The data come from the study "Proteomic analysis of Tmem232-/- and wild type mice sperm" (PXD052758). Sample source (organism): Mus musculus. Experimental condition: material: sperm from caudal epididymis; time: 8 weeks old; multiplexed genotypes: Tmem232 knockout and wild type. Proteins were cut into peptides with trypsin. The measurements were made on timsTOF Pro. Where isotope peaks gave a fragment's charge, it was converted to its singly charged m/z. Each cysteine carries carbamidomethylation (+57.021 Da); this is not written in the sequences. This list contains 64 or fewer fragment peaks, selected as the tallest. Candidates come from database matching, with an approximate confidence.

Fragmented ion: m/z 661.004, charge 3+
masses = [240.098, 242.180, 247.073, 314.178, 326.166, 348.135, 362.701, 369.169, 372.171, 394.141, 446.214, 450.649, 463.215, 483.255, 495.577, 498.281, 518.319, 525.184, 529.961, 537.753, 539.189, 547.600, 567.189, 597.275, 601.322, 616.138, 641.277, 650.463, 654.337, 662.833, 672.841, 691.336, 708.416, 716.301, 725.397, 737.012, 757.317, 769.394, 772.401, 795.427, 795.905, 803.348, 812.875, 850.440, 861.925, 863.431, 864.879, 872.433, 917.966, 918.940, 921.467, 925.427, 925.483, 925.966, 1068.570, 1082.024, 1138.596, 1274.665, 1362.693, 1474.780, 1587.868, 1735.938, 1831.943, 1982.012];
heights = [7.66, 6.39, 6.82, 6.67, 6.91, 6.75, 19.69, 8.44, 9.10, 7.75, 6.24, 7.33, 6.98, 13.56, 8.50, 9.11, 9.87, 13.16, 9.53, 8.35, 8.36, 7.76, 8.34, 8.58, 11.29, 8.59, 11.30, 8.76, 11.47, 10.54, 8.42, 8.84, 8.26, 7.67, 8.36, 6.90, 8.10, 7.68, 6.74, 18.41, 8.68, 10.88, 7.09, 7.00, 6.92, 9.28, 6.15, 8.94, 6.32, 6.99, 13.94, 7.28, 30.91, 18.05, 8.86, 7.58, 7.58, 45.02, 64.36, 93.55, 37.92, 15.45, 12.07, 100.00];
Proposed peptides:
1. MDFILSHALYCRDVLK [0.90]
Modifications: only the fixed ones
Calculated monoisotopic mass: 1979.9961 Da
Share of listed intensity explained: 29%
Bonds covered: 5 of 15
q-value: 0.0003
From protein: UDP-glucose:glycoprotein glucosyltransferase 1 (Uggt1, Q6P5E4)
Organism: Mus musculus
Neutral mass: 1979.990 Da
What each peak is:
247.073: b2
394.141: b3
529.961: y13^3
672.841: y11-17^2
772.401: y6-18
925.483: y15^2
1274.665: y10
1474.780: y12
1587.868: y13
1831.943: y15-18